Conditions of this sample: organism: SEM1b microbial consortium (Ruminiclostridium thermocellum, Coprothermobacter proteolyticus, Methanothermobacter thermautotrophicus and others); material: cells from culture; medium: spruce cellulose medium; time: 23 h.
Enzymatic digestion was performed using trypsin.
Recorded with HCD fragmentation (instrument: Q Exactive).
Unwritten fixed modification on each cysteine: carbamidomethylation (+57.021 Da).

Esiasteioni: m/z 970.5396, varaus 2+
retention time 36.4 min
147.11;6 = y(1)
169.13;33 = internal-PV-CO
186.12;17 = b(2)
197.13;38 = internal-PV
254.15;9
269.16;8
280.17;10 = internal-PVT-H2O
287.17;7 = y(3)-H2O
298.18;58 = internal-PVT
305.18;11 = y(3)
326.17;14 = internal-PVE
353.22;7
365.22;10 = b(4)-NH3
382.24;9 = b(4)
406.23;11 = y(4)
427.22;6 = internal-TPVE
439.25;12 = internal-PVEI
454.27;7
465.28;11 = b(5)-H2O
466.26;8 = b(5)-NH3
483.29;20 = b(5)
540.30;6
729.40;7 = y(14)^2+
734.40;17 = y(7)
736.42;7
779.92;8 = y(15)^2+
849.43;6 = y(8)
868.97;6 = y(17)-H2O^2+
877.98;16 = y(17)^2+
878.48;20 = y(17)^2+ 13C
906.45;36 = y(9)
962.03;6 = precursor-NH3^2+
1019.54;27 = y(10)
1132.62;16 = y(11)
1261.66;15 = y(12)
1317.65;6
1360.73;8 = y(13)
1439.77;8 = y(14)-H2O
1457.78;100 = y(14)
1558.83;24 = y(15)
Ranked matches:
- GKPVTPVEIIGDTNLTGTK [0.99]
Molecular formula: C85H146N22O29 | Error: +1.1 ppm | Organism: Acetivibrio thermocellus | Observed mass: 1939.065 Da